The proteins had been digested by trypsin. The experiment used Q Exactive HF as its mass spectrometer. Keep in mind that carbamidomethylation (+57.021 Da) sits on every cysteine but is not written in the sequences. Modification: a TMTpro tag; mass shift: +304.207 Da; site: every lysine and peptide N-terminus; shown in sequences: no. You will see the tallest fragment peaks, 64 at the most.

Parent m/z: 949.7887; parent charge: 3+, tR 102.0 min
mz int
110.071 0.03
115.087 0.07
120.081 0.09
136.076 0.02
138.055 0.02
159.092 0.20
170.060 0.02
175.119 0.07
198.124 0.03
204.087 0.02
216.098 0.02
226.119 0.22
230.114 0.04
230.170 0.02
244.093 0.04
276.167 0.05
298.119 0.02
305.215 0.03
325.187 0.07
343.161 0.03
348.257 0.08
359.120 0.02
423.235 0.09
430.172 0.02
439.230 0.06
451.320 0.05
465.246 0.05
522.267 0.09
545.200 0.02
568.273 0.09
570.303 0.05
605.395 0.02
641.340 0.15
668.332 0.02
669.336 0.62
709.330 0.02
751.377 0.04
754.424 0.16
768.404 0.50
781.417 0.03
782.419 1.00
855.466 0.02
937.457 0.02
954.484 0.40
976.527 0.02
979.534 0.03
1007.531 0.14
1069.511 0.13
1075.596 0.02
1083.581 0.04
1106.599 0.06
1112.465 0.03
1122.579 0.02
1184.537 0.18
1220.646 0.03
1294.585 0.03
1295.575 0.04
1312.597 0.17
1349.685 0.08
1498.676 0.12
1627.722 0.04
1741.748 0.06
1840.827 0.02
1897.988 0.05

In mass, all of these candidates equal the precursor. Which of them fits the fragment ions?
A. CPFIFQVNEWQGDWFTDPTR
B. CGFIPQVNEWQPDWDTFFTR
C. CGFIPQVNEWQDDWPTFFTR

It is C, CGFIPQVNEWQDDWPTFFTR. Matched ions (b and y): 3 for A, 18 for B and 21 for C.

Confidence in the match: firm
Matched peaks:
- 175.119: y1+
- 276.167: y2+
- 423.235: y3+
- 570.303: y4+
- 768.404: y6+
- 954.484: y7+
- 1069.511: y8+
- 1184.537: y9+
- 1312.597: y10+
- 1498.676: y11+
- 1627.722: y12+
- 1741.748: y13+
- 1840.827: y14+
- 465.246: b1+
- 522.267: b2+
- 669.336: b3+
- 782.419: b4+
- 1007.531: b6+
- 1106.599: b7+
- 1220.646: b8+
- 1349.685: b9+
- 751.377: y6-NH3+
- 937.457: y7-NH3+
- 1294.585: y10-H2O+
- 1295.575: y10-NH3+
- 641.340: a3+
- 754.424: a4+
- 979.534: a6+
- 198.124: internal PQ-CO
- 216.098: internal NE-CO
- 226.119: internal PQ
- 244.093: internal NE
- 325.187: internal PQV
- 343.161: internal VNE
- 359.120: internal QDD
- 430.172: internal NEW
- 439.230: internal PQVN
- 545.200: internal WQDD
- 568.273: internal PQVNE
- 120.081: imm. F
- 159.092: imm. W
- 305.215: cleaved tag